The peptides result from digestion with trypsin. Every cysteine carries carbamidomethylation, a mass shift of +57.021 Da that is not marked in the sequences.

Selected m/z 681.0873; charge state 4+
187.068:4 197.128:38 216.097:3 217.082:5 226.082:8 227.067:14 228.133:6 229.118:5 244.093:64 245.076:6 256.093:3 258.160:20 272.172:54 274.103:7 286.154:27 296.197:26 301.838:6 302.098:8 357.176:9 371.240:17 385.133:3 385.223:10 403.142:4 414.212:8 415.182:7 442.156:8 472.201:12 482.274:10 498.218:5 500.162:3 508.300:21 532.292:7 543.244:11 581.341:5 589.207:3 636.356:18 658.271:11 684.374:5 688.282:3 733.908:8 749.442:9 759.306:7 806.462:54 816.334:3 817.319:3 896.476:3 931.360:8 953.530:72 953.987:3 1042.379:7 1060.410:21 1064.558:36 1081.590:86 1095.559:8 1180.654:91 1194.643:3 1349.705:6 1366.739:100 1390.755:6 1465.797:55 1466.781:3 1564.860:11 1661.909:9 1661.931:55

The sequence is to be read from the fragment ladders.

Since the precursor at m/z 681.0873 has charge 4+, its neutral mass is 2720.320 Da.

y ions: C-terminus first, starting mass water plus a proton (19.018):
y2 272.172: +253.154 = a gap that could be P + R
y3 371.240: +99.068 = V
y4 508.300: +137.060 = H
y5 636.356: +128.056 = Q
y6 749.442: +113.086 = L/I
y7 806.462: +57.020 = G
y8 953.530: +147.068 = F
y9 1081.590: +128.060 = Q
y10 1180.654: +99.064 = V
y11 1366.739: +186.085 = W
y12 1465.797: +99.058 = V
y13 1564.860: +99.063 = V
y14 1661.931: +97.071 = P
From the last y ion up to MH+: 1059.40 = an unread stretch

b fragments, read from the N-terminus, starting with one proton (1.007):
b2 244.093: +243.086 = a gap that could be D + Q, or E + N, or G + W
b3 357.176: +113.083 = L/I
b4 472.201: +115.025 = D
b5 543.244: +71.043 = A
b6 658.271: +115.027 = D
b7 759.306: +101.035 = T
b8 816.334: +57.028 = G
b9 931.360: +115.026 = D
b10 1060.410: +129.050 = E

Partial sequence: {243.086}LDADTGDEPVVWVQFGLQHV{253.154}. Leu and Ile weigh the same, so both are written L.

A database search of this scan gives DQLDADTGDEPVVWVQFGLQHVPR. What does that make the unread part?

- DQ: calculated 243.086, observed 243.086
- PR: calculated 253.154, observed 253.154
Total: 2720.319 Da calculated, 2720.320 Da from the precursor.

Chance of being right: 99%
Annotation: y2+ 272.172, y3+ 371.240, y4+ 508.300, y5+ 636.356, y6+ 749.442, y7+ 806.462, y8+ 953.530, y9+ 1081.590, y10+ 1180.654, y11+ 1366.739, y12+ 1465.797, y13+ 1564.860, y14+ 1661.931, b2+ 244.093, b3+ 357.176, b4+ 472.201, b5+ 543.244, b6+ 658.271, b7+ 759.306, b8+ 816.334, b9+ 931.360, b10+ 1060.410, y9-NH3+ 1064.558, y11-NH3+ 1349.705, b2-H2O+ 226.082, b2-NH3+ 227.067, b10-H2O+ 1042.379, a2+ 216.097, internal-PV 197.128, internal-DT 217.082, internal-VQ 228.133, internal-LD 229.118, internal-DE 245.076, internal-DTG-H2O 256.093, internal-VW-CO 258.160, internal-DTG 274.103, internal-VW 286.154, internal-PVV 296.197, internal-DAD 302.098, internal-VVW 385.223, internal-DADT 403.142, internal-WVQ 414.212, internal-LDAD 415.182, internal-PVVW 482.274, internal-PVVWV 581.341